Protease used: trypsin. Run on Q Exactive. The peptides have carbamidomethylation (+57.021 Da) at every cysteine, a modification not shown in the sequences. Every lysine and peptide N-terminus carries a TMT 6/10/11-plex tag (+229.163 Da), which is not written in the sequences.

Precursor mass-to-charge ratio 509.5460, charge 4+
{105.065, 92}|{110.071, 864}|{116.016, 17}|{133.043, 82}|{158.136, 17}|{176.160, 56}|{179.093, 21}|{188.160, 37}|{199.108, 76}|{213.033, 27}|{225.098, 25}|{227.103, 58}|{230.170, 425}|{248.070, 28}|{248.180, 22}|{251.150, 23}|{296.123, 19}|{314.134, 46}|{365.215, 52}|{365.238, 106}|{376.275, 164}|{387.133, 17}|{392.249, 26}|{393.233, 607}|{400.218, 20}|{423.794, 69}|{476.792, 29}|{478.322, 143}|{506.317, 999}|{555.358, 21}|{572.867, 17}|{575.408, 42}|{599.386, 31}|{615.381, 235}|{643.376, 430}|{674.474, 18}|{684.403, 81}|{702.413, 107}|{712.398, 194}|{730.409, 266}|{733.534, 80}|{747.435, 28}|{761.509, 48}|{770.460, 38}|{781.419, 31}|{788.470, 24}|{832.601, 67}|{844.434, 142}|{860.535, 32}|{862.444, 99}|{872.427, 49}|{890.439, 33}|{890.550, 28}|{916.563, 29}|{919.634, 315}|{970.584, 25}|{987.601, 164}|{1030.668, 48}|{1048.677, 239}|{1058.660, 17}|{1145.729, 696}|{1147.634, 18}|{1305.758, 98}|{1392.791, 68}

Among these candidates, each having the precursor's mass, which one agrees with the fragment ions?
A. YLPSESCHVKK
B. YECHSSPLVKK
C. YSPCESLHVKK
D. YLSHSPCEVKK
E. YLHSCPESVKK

Answer: E, YLHSCPESVKK. b and y ions with a match: 5 for A, 4 for B, 4 for C, 7 for D and 13 for E.

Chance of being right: 99%
Annotated peaks:
| m/z | ion |
|---|---|
| 110.07 | Imm-H |
| 133.04 | Imm-C(cam) |
| 199.11 | internal-PE-CO |
| 225.10 | internal-HS |
| 227.10 | internal-PE |
| 230.17 | tag ion |
| 248.07 | internal-SC |
| 251.15 | internal-LH |
| 296.12 | internal-PES-H2O |
| 314.13 | internal-PES |
| 365.24 | a1 |
| 376.28 | y1 |
| 387.13 | internal-CPE |
| 393.23 | b1 |
| 478.32 | a2 |
| 506.32 | b2 |
| 615.38 | a3 |
| 643.38 | b3 |
| 702.41 | a4 |
| 712.40 | b4-H2O |
| 730.41 | b4 |
| 733.53 | y2 |
| 770.46 | internal-PESVK |
| 832.60 | y3 |
| 862.44 | a5 |
| 872.43 | b5-H2O |
| 890.44 | b5 |
| 919.63 | y4 |
| 1030.67 | y5-H2O |
| 1048.68 | y5 |
| 1145.73 | y6 |
| 1305.76 | y7 |
| 1392.79 | y8 |